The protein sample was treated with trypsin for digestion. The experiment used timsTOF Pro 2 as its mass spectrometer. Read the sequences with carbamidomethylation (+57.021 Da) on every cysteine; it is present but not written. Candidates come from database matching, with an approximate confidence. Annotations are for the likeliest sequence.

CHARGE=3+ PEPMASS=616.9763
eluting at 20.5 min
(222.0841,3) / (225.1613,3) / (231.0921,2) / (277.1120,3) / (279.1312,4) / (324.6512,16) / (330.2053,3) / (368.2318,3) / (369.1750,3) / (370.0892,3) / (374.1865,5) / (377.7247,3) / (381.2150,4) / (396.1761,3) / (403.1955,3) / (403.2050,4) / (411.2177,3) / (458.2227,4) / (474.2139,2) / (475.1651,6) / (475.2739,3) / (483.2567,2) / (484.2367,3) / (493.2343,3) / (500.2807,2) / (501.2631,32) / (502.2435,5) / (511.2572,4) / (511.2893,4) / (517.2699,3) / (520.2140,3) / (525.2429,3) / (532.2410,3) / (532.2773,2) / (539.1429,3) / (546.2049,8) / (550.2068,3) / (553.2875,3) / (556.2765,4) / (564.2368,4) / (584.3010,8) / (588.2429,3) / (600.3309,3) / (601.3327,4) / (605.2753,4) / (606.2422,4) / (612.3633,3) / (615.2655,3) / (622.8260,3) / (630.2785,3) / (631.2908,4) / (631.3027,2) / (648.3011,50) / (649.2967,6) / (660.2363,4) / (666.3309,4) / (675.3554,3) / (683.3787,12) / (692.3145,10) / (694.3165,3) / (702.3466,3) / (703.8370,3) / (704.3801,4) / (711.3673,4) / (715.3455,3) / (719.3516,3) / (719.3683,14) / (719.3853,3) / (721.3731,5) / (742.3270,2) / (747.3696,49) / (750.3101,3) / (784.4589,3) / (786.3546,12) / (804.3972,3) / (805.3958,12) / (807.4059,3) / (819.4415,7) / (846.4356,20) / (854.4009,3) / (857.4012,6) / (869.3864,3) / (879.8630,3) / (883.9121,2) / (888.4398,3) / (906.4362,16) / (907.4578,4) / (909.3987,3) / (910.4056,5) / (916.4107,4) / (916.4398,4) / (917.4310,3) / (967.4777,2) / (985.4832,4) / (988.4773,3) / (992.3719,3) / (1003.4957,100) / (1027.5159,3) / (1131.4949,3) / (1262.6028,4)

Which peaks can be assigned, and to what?
605.2753 is y5 | 692.3145 is y6 | 805.3958 is y7 | 403.2050 is y7++ | 906.4362 is y8 | 1003.4957 is y9 | 502.2435 is y9++ | 501.2631 is b5 | 648.3011 is b6 | 324.6512 is b6++ | 747.3696 is b7 | 374.1865 is b7++ | 846.4356 is b8 | 622.8260 is b12++ | 458.2227 is y4-H2O | 588.2429 is y5-NH3 | 888.4398 is y8-H2O | 985.4832 is y9-H2O | 666.3309 is y12-NH3++ | 483.2567 is b5-H2O | 484.2367 is b5-NH3 | 584.3010 is b6-CH4SO | 1027.5159 is b10-NH3 | 807.4059 is b15-H2O++ | 719.3683 is a7 | 475.1651 is internal-SEEE

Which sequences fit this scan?
- KGESVM(+15.99)VVPTLSEEEAK: 99%

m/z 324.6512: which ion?
Ion b6++ is the peak at m/z 324.6512: the first 6 residues (KGESVM), charge 2+.

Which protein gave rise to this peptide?
Peroxiredoxin-6 (Prdx6, O08709), residues 183 to 199.

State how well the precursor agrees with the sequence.
Compared with the calculated m/z (616.9802), the error amounts to -6.3 ppm.